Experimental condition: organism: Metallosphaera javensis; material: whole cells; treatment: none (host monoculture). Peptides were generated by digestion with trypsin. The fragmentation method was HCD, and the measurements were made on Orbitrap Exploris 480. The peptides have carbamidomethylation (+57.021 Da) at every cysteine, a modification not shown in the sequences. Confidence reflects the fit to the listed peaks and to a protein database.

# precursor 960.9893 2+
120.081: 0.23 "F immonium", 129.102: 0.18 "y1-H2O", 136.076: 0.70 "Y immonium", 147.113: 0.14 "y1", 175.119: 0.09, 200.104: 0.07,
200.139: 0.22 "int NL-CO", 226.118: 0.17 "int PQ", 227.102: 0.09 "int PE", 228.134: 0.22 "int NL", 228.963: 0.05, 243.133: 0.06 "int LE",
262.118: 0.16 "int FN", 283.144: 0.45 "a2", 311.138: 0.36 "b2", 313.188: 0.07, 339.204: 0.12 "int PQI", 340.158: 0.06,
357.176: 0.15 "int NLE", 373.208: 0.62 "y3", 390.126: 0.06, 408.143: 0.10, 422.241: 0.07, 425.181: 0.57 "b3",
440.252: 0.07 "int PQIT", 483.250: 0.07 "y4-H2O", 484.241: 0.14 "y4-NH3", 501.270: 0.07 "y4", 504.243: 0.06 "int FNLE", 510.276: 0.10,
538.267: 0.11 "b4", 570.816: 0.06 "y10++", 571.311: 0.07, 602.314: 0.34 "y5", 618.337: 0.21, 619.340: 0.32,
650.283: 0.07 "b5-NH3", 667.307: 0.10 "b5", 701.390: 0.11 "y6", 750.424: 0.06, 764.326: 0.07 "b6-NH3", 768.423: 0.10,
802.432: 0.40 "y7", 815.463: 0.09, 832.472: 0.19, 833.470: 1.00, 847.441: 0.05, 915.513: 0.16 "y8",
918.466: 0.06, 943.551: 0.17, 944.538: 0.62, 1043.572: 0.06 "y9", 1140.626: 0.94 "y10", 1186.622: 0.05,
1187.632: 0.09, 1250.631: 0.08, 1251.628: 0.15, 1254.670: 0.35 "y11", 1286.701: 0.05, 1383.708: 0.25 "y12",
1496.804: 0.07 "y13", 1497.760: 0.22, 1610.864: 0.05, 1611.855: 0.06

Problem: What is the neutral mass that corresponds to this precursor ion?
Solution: It is 1919.964 Da, since (m/z − 1.00728) × 2 gives that value.

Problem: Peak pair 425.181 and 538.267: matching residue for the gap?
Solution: Gap of 113.086 observed, consistent with residue mass 113.084 for leucine or isoleucine (L/I).

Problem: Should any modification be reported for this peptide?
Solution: No reportable modification.

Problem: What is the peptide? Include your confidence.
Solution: {"YFNLENPQITVTQPEK": "very high"}